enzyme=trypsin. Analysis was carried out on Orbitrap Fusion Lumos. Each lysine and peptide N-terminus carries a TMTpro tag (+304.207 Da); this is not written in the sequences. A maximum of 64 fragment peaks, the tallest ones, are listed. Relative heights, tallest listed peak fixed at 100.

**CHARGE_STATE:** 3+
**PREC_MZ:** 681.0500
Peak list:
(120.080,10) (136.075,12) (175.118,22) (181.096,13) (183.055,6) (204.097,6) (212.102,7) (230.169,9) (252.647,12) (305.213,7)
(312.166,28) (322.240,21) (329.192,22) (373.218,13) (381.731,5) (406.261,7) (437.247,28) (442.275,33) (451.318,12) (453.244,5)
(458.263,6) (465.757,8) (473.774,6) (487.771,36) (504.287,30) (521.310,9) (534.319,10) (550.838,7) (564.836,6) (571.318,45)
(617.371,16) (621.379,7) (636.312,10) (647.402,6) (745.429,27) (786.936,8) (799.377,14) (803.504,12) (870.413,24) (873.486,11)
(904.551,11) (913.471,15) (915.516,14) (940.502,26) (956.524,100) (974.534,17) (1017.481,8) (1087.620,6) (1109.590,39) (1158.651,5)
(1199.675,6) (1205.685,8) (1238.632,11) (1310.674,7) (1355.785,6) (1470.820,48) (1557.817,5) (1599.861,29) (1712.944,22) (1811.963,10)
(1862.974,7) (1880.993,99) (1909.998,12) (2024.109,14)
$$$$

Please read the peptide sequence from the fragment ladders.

Precursor at m/z 681.0500 and 3+, hence neutral mass 2040.128 Da.

We read the y series from the C-terminus, starting from water plus a proton (19.018):
y1 175.118: +156.100 = R
y3 329.192: +154.074 = a gap that may be G + P (this step gives no order)
y4 442.275: +113.083 = L/I
y5 571.318: +129.043 = E
y? 913.471: +342.153 = a gap, left open
y? 1109.590: +196.119 = a gap that may be P + V (this step gives no order)
y? 1238.632: +129.042 = E
Gap from the last y ion to MH+: 802.50 = a gap, left open

The b series goes from the N-terminus, and its starting value is a proton (1.007):
b1 406.261: +405.254 = T with the terminal +304.21
b2 534.319: +128.058 = Q
b3 647.402: +113.083 = L/I
b4 803.504: +156.102 = R
b? 1355.785: +552.281 = a gap, left open
b? 1470.820: +115.035 = D
b? 1599.861: +129.041 = E
b? 1712.944: +113.083 = L/I
Last b ion to MH+ minus water: 310.18 = a gap, left open

Joining the ladders at b 1355.785 and y 913.471: 227.11 = a gap that may be L/I + N, or Q + V (this step gives no order)

From these steps alone: TQLRE[gap 196.119][gap 227.11]DEL[gap 154.074]R. Leu and Ile weigh the same, so both are written L.

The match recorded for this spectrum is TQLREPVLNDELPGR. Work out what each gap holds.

- PV: calculated 196.121, observed 196.119
- LN: calculated 227.127, observed 227.11
- PG: calculated 154.074, observed 154.074
Its calculated mass is 2040.129 Da, and the precursor gives 2040.128.

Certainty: 99%
Fragment matches:
175.118	y1
305.213	tag ion
312.166	y3-NH3
329.192	y3
406.261	b1
442.275	y4
458.263	b5-NH3++
534.319	b2
564.836	b7++
571.318	y5
621.379	b8++
647.402	b3
803.504	b4
913.471	y8
915.516	b5-NH3
1109.590	y10
1238.632	y11
1355.785	b9
1470.820	b10
1599.861	b11
1712.944	b12